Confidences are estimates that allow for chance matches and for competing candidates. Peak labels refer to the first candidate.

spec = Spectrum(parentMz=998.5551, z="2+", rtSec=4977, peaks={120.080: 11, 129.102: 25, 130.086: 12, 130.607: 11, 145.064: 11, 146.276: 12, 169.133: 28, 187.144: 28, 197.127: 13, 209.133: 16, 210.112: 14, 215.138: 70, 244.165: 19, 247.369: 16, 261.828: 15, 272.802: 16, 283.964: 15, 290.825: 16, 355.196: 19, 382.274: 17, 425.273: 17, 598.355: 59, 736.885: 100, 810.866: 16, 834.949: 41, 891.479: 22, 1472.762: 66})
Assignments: y2 +PK 244.165 | y5 +PEK 598.355 | y13 1472.762 | y13 2+ 736.885 | y15 2+ +PV 834.949 | y16 2+ +L 891.479 | b2 +TL 215.138 | b4 +LP 425.273 | y1-H2O 129.102 | y1-NH3 130.086 | b2-H2O 197.127 | a2 187.144 | internal PEK 355.196 | Imm-F 120.080
Assignment: TLLPVPSFEDVSIPEKPK (fairly confident)
Intensity explained: 71%; Cleavages seen: 6 of 17; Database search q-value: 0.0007; Protein match: Large ribosomal subunit protein uL16m (MRPL16, Q9NX20); Protein's organism: Homo sapiens; Order not shown by the fragments: T1-L2, P6-I13, P14-K16, P17-K18

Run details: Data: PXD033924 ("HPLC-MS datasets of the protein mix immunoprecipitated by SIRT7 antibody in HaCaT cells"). The biological source of the sample is Homo sapiens. Recorded for this sample: strain: HaCaT; material: keratinocyte cell lysate; medium: DMEM with 10% fetal bovine serum. The protease used was trypsin. Instrument: Orbitrap Fusion; fragmentation: HCD.